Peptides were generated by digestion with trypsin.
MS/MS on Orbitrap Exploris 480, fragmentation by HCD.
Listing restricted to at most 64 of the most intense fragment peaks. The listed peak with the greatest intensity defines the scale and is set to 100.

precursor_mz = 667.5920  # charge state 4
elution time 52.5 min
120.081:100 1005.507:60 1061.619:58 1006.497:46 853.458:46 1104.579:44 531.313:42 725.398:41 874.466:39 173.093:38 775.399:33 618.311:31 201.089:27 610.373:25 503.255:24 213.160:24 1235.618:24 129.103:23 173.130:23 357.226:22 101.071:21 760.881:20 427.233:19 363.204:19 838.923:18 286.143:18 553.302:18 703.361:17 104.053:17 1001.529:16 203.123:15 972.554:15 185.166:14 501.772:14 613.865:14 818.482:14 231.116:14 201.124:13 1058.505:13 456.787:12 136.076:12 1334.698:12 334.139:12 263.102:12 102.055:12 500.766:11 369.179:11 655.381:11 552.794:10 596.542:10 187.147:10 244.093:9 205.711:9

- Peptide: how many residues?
  Length: 23 residues.

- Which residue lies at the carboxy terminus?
  Residue: arginine (R).

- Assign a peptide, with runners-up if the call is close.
  SLRPGVDQFFDAVMVMVDDEKIR
Confidence in the match: 99%

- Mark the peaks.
  775.399 y6 | 874.466 y7 +V | 1005.507 y8 +M | 503.255 y8 2+ | 1104.579 y9 +V | 552.794 y9 2+ | 1235.618 y10 +M | 618.311 y10 2+ | 1334.698 y11 +V | 703.361 y12 2+ +A | 760.881 y13 2+ +D | 201.124 b2 +SL | 357.226 b3 +R | 610.373 b6 +PGV | 725.398 b7 +D | 363.204 b7 2+ | 853.458 b8 +Q | 427.233 b8 2+ | 500.766 b9 2+ +F | 173.130 a2 | 203.123 int(VM-CO) | 231.116 int(VM) | 244.093 int(DQ) | 263.102 int(FD) | 286.143 int(DAV) | 334.139 int(FDA) | 369.179 int(PGVD) | 101.071 imm. Q | 102.055 imm. E | 104.053 imm. M | 120.081 imm. F

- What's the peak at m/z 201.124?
  The peak at m/z 201.124 is b2: the first 2 residues (SL), charge 1+.

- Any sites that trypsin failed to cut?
  Yes, 1; the enzyme did not cut after K21.